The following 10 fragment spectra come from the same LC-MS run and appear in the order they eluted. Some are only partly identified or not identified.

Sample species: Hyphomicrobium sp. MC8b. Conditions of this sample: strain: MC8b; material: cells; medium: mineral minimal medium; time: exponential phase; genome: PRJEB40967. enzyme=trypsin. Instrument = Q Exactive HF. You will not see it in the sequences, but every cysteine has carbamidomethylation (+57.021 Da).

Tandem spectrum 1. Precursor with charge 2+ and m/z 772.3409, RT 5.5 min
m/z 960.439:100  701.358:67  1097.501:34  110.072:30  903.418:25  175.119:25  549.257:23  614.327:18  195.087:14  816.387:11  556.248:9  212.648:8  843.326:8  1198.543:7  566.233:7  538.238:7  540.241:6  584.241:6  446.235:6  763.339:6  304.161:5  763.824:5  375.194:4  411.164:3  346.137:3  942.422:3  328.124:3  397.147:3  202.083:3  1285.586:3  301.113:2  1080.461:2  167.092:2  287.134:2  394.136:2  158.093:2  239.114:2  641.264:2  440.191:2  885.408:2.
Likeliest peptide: no reliable match
Precursor neutral mass: 1542.667 Da

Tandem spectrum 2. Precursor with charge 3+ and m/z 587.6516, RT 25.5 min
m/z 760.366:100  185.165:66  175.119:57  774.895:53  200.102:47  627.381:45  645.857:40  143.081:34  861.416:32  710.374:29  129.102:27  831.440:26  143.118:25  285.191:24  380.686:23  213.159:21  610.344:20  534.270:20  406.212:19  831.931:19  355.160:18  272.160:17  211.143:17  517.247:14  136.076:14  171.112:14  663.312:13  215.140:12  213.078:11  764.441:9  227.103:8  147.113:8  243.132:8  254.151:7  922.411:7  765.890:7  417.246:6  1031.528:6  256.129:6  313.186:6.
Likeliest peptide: unassigned
Precursor neutral mass: 1759.933 Da

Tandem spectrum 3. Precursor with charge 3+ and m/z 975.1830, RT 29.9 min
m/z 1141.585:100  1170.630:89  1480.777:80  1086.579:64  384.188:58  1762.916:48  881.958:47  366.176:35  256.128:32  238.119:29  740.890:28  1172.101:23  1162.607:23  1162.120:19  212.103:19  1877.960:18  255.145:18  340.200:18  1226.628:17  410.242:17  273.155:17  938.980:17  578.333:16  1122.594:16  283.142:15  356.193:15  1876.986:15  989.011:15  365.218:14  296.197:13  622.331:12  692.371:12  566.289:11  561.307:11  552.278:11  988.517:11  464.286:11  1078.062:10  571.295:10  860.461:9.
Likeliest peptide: unidentified
Precursor neutral mass: 2922.527 Da

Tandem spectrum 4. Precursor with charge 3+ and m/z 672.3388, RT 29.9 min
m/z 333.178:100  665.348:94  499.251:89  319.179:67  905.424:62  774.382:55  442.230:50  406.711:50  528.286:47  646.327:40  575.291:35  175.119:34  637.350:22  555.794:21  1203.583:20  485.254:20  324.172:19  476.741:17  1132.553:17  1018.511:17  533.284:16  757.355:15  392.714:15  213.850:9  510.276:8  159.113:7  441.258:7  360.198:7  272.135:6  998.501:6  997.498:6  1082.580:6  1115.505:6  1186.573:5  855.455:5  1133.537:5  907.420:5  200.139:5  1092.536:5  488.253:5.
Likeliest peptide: no confident match
Precursor neutral mass: 2013.995 Da

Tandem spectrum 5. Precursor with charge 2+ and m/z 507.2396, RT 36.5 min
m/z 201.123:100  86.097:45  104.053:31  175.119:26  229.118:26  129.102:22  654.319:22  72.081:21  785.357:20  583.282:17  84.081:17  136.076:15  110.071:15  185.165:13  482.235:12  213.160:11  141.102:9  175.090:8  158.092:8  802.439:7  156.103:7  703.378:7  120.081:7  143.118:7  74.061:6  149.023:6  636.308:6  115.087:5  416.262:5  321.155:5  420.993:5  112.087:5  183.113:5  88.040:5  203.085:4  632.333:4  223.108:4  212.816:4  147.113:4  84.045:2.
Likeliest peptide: unassigned
Precursor neutral mass: 1012.465 Da

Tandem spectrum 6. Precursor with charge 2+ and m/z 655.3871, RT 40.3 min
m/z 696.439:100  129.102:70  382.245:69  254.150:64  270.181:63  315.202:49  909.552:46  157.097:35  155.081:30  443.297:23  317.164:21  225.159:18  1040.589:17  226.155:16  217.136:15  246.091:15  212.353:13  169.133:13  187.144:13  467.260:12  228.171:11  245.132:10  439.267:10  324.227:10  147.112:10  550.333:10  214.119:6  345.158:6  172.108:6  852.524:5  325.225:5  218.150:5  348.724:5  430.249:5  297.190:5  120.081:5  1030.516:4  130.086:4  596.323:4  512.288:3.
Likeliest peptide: unassigned
Precursor neutral mass: 1308.760 Da

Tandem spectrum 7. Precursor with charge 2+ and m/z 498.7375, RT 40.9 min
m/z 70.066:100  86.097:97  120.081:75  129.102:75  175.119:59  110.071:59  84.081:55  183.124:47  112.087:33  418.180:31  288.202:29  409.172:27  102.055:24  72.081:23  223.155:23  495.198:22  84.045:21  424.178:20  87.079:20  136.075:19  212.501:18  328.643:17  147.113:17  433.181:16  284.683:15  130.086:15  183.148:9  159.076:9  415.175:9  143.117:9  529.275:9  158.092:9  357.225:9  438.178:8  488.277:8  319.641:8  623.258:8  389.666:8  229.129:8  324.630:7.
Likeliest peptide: not identified
Precursor neutral mass: 995.460 Da

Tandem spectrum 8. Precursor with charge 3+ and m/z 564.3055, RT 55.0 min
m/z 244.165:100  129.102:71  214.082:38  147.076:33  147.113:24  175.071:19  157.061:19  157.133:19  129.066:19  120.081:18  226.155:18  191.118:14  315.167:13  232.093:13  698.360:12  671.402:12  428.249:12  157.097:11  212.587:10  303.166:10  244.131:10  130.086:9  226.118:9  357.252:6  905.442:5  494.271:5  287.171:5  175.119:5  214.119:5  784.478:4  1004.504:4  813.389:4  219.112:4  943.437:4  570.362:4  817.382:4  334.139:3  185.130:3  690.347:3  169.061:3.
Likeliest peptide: not identified
Precursor neutral mass: 1689.895 Da

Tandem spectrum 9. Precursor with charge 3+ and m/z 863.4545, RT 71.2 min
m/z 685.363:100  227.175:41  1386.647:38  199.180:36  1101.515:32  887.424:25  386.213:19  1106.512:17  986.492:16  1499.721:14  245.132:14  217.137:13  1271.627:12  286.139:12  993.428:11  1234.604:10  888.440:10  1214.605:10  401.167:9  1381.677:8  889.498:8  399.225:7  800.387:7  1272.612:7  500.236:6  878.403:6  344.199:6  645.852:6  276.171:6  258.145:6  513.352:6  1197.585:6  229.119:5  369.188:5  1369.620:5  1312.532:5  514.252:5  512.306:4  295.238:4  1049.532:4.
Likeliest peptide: no reliable match
Precursor neutral mass: 2587.342 Da

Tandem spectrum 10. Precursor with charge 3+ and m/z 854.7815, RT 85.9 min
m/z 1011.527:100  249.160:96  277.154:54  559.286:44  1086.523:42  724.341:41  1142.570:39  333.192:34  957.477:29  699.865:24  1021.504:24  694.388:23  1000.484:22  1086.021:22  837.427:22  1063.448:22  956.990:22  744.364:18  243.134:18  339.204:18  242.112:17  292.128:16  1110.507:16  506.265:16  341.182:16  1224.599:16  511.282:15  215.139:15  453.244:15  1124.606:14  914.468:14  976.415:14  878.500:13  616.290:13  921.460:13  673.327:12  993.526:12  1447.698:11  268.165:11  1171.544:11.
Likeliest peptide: unassigned
Precursor neutral mass: 2561.323 Da